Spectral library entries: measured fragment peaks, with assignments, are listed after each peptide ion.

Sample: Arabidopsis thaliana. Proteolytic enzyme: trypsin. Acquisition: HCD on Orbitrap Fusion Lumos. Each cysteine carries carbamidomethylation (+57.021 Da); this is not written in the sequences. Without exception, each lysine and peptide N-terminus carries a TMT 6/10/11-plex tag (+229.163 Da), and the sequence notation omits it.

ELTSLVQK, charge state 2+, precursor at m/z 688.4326
110.071(13); 120.081(7); 136.076(8); 175.119(10);
178.313(22); 230.170(100) intact tag; 248.181(9); 288.203(25);
317.202(7); 331.219(8) a(1); 343.255(8); 359.213(23) b(1);
376.276(48) y(1); 377.239(13); 381.207(10); 392.280(7);
472.297(14) b(2); 477.324(14); 489.361(8); 501.288(17);
504.335(20) y(2); 554.861(15); 555.363(22); 559.330(8);
573.346(10) b(3); 574.376(8); 581.290(12); 603.404(15) y(3);
614.372(26); 660.378(22) b(4); 661.407(10); 666.420(9);
666.749(43); 667.083(14); 667.414(10); 668.917(9);
669.416(15); 672.598(24); 672.849(30); 679.427(20) precursor-H2O++;
716.489(7) y(4); 722.849(9); 761.407(7); 773.453(28);
796.407(7); 803.521(14) y(5); 844.085(15); 844.419(17);
844.753(9); 872.530(23) b(6); 887.509(10); 897.443(18);
904.568(19) y(6); 921.557(7); 922.059(10); 999.523(23);
1000.591(10) b(7); 1017.649(16) y(7); 1035.509(13); 1146.691(12);
1217.729(32); 1218.730(66); 1220.627(15); 1221.741(21)
Conf.: 0.99

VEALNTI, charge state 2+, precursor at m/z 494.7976
110.072(2); 120.081(2); 132.102(10) y(1); 136.076(3);
138.055(2); 153.066(2); 169.134(3); 170.093(3);
171.077(4); 178.311(13); 187.144(6); 188.103(3) int NT-CO;
197.129(3); 198.088(3) int NT-H2O; 215.139(7) y(2)-H2O; 216.098(5) int NT;
217.082(2); 230.171(18) intact tag; 233.150(16) y(2); 243.134(3);
251.103(3); 273.213(2); 283.177(2); 284.161(9);
301.244(5) a(1); 329.183(9) y(3)-H2O; 329.239(9) b(1); 330.167(5) y(3)-NH3;
343.255(2); 347.183(3); 376.277(10); 429.252(2);
430.288(2) a(2); 446.246(2); 447.314(3); 458.282(32) b(2);
497.785(17); 498.287(26); 501.325(11) a(3); 511.308(5) b(3)-H2O;
528.318(4); 529.319(100) b(3); 545.313(2); 554.330(3);
554.830(8); 563.342(6); 604.861(7); 614.408(9) a(4);
618.358(4); 618.858(16); 624.393(2) b(4)-H2O; 641.405(3);
642.403(58) b(4); 652.788(2); 659.430(7); 661.905(2);
711.424(2); 728.451(6) a(5); 755.445(2); 756.446(50) b(5);
813.472(2); 829.500(3) a(6); 839.480(3) b(6)-H2O; 857.494(4) b(6)
Conf.: 0.98

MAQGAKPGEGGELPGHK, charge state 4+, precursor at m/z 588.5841
110.071(43) imm. H; 148.645(7); 148.651(4); 178.313(18);
209.103(5); 230.170(28) intact tag; 248.114(7); 257.171(48) y(2)++;
266.125(7); 285.682(16) y(3)++; 292.140(4) int PGH; 294.120(8);
325.203(4); 334.208(46) y(4)++; 361.211(7) b(1); 376.276(35) y(1);
384.716(5); 385.216(11); 390.751(5) y(5)++; 398.712(13);
399.213(25); 432.248(6) b(2); 455.755(5); 475.273(6) y(7)-NH3++;
499.215(6); 509.318(13); 510.287(14); 513.335(16) y(2);
522.815(6); 523.316(60) b(6)++; 523.781(3); 524.285(13);
527.211(10) int PGEGGE; 545.333(5); 559.804(6); 560.306(6) b(3);
561.356(5); 570.357(34) y(3); 659.358(25) b(16)+++; 660.360(32);
664.875(14) b(9)++; 667.410(58) y(4); 688.365(6) b(5); 693.384(5) b(10)++;
721.896(19) b(11)++; 732.400(4); 764.415(3); 768.423(4);
769.424(6); 771.920(6); 772.421(33); 785.916(11);
786.418(100) b(12)++; 796.416(20); 797.419(37); 828.963(9);
829.464(10); 842.960(25) b(13)++; 882.508(7); 887.498(4) y(14)-H2O++;
909.501(6); 910.504(16); 919.993(5) b(15)++; 1045.622(5) b(6)
Conf.: 0.99

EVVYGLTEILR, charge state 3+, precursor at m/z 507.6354
120.081(22); 136.076(68) imm. Y; 143.118(6) int GL-CO; 158.093(2) y(1)-NH3;
171.113(2) int GL; 175.119(17) y(1); 178.306(4); 178.316(3);
199.181(3); 203.103(5) int TE-CO; 213.087(2) int TE-H2O; 215.139(3) int LT;
221.092(3) int YG; 230.171(13) intact tag; 231.098(9) int TE; 254.150(3) int GLT-H2O;
262.119(5); 271.177(7) y(2)-NH3; 272.161(2) int GLT; 288.204(9) y(2);
316.193(2) y(5)++; 317.203(3); 331.219(3) a(1); 344.182(4) int LTE;
359.214(23) b(1); 376.277(9); 384.261(3) y(3)-NH3; 392.241(4) y(7)-H2O++;
401.288(27) y(3); 420.995(3); 430.287(11) a(2); 447.314(2);
457.278(2); 458.282(72) b(2); 496.285(2); 499.345(3);
512.320(4) y(4)-H2O; 527.340(16); 529.356(11) a(3); 530.331(33) y(4);
556.348(5); 557.351(100) b(3); 587.353(3); 612.430(5);
613.368(2) y(5)-H2O; 631.378(72) y(5); 639.423(2); 640.424(42);
641.363(4); 692.419(4) a(4); 720.414(21) b(4); 726.452(3) y(6)-H2O;
744.462(11) y(6); 753.508(16); 776.433(4); 777.435(71) b(5);
783.473(15) y(7)-H2O; 789.467(2); 801.484(39) y(7); 815.383(3);
862.523(3) a(6); 890.519(7) b(6); 946.537(5) y(8)-H2O; 964.547(11) y(8)
Conf.: 0.99